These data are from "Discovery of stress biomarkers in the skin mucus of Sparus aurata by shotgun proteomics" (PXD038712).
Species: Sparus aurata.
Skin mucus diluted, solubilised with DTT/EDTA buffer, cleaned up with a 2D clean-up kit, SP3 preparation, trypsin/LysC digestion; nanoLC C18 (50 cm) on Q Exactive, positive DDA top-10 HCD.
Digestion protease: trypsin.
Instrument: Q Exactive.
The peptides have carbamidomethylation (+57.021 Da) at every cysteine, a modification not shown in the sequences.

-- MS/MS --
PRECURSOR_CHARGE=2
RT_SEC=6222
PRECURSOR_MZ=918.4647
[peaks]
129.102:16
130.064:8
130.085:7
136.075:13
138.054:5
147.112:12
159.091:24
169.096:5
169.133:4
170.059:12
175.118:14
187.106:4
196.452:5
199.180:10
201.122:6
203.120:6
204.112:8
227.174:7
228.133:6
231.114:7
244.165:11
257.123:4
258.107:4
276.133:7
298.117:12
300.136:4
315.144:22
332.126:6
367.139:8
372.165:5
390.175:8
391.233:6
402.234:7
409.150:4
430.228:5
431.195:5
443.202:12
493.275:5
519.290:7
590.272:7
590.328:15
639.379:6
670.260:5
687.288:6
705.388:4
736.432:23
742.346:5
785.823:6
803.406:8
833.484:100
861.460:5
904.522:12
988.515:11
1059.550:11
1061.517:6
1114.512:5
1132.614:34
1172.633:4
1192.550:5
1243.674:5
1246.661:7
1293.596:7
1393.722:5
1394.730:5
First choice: WQQFNPMAPPPVQAPK, probability 99%
Formula: C86H126N22O21S
Mass error: -2.2 ppm
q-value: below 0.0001
Taxon: Sparus aurata
Labelled peaks:
147.112	y(1) +K
244.165	y(2) +P
639.379	y(6)
736.432	y(7) +P
833.484	y(8) +P
904.522	y(9) +A
1132.614	y(11) +PM
1246.661	y(12) +N
1393.722	y(13) +F
315.144	b(2) +WQ
443.202	b(3) +Q
590.272	b(4) +F
129.102	y(1)-18
130.085	y(1)-17
298.117	b(2)-17
687.288	b(5)-17
169.096	internal-AP
228.133	internal-VQ
257.123	internal-QQ
276.133	internal-QF
300.136	internal-PMA
390.175	internal-QFN
391.233	internal-PPPV
493.275	internal-PPVQA
519.290	internal-PPPVQ
590.328	internal-PPPVQA
159.091	immonium W
1394.730	y(13) 13C